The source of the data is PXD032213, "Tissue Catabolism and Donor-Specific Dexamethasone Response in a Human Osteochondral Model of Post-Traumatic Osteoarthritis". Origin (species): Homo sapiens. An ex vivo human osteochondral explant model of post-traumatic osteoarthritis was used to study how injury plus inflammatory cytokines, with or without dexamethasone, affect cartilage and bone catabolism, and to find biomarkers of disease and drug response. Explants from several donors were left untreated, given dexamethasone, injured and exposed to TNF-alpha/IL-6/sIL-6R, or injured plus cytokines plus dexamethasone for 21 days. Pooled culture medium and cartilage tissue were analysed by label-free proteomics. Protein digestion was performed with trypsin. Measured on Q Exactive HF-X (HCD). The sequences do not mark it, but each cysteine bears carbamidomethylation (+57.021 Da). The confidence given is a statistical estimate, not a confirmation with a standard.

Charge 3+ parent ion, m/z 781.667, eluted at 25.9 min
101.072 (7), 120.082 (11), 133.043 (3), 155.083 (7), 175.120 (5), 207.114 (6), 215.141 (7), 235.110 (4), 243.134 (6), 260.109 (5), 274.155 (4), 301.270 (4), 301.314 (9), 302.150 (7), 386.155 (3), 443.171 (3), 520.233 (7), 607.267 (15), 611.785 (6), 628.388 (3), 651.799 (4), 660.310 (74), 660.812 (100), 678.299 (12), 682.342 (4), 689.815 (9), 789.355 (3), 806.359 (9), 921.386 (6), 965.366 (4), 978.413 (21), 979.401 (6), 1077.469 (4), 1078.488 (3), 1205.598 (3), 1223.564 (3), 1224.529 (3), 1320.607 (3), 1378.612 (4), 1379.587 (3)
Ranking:
1. SFQCGPCQPGFVGDQASGCQR, 0.99
Modified residues: only the fixed ones
Elemental formula: C95H143N31O33S3
Share of listed intensity explained: 35%
Cleavages seen: 11 of 20
Protein match: Cartilage oligomeric matrix protein (COMP, P49747)
Position in protein: 203-223
Measured neutral mass: 2341.979 Da
Peptide ends: one end was not made by the enzyme
Matched peaks: 101.072 -> Q immonium | 120.082 -> F immonium | 133.043 -> C(cam) immonium | 175.120 -> y1 | 207.114 -> a2 | 235.110 -> b2 | 302.150 -> internal-PGF | 443.171 -> internal-QCGP | 520.233 -> y4 | 607.267 -> y5 | 678.299 -> y6 | 689.815 -> y13++ | 806.359 -> y7 | 921.386 -> y8 | 965.366 -> b8 | 978.413 -> y9 | 1077.469 -> y10 | 1224.529 -> y11 | 1378.612 -> y13